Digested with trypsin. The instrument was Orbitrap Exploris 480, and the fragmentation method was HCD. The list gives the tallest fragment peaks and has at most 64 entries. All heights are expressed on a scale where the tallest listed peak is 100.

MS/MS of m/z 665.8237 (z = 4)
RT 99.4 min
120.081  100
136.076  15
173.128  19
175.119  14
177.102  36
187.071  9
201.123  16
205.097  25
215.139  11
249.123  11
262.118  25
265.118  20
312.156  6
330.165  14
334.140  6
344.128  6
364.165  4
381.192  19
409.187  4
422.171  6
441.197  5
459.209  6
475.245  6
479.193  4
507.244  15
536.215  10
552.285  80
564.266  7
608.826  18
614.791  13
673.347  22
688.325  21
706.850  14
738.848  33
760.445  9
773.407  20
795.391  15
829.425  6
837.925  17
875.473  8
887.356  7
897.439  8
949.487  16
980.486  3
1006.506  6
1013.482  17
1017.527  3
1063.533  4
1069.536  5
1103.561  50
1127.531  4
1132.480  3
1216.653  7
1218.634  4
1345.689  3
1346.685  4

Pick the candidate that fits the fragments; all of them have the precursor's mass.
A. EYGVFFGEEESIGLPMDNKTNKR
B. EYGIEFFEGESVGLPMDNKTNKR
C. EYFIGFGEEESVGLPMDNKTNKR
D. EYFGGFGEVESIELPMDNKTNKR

EYFGGFGEVESIELPMDNKTNKR, candidate D.

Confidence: 99%
Labelled peaks: imm(F) = 120.08, imm(Y) = 136.08, int SI-CO = 173.13, y1+ = 175.12, int FG-CO = 177.10, int GE = 187.07, int SI = 201.12, int FG = 205.10, int FGG = 262.12, a2+ = 265.12, int ESI-H2O = 312.16, int ESI = 330.17, int FGE = 334.14, int PMD = 344.13, int FGGF = 409.19, b3-H2O+ = 422.17, int ESIE = 459.21, b4-H2O+ = 479.19, b5-H2O+ = 536.22, y9++ = 552.29, y10++ = 608.83, y11++ = 673.35, y6+ = 760.45, y13++ = 773.41, y14++ = 837.93, y7+ = 875.47, b8+ = 887.36, y17++ = 980.49, y8+ = 1006.51, y9+ = 1103.56, y10+ = 1216.65, y11+ = 1345.69, y11+ isotope = 1346.69